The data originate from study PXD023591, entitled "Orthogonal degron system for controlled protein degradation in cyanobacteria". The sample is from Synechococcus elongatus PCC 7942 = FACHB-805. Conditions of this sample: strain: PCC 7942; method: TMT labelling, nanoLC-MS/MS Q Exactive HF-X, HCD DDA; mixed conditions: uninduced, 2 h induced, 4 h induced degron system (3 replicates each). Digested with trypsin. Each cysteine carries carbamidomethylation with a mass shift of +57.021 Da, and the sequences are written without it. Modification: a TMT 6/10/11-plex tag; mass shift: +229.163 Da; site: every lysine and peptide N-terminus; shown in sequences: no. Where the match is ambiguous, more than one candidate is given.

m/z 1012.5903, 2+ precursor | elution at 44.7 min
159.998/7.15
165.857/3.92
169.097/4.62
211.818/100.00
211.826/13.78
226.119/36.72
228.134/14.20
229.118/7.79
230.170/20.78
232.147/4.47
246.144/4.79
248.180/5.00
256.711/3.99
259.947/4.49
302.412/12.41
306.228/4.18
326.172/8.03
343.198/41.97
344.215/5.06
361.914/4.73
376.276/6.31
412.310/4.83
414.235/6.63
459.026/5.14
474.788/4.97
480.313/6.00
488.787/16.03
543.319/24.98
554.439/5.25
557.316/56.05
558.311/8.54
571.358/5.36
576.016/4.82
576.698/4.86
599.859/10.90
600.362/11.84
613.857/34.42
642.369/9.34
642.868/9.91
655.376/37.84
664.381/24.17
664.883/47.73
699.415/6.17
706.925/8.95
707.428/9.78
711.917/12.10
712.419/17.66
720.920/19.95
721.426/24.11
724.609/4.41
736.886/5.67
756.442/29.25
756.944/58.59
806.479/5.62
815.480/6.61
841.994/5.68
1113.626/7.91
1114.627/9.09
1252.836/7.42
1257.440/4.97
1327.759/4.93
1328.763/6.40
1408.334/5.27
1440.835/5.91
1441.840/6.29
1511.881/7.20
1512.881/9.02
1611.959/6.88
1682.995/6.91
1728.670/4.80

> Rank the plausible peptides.
KQTCHITIAVAPQV
Estimated confidence: confident
Runners-up: none in contention

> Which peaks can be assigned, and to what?
228.134 = y2-H2O+, 229.118 = y2-NH3+, 230.170 = intact tag, 246.144 = y2+, 326.172 = y3-NH3+, 343.198 = y3+, 414.235 = y4+, 655.376 = b7-H2O++, 664.381 = b7++, 711.917 = b8-H2O++, 712.419 = b8-NH3++, 720.920 = b8++, 721.426 = b8++ iso1, 756.442 = b9++, 1113.626 = b5+, 1114.627 = b5+ iso1, 1327.759 = b7+, 1328.763 = b7+ iso1, 1440.835 = b8+, 1441.840 = b8+ iso1, 1511.881 = b9+, 1512.881 = b9+ iso1

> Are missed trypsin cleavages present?
Cleavage did not occur after K1; the total is 1.

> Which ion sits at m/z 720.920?
The peak at m/z 720.920 comes from b8++, that is, the first 8 residues (KQTCHITI), charge 2+.

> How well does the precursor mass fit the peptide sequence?
The calculated value is m/z 1012.5900, and the resulting error is +0.3 ppm.

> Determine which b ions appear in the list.
b5, b7, b8 and b9.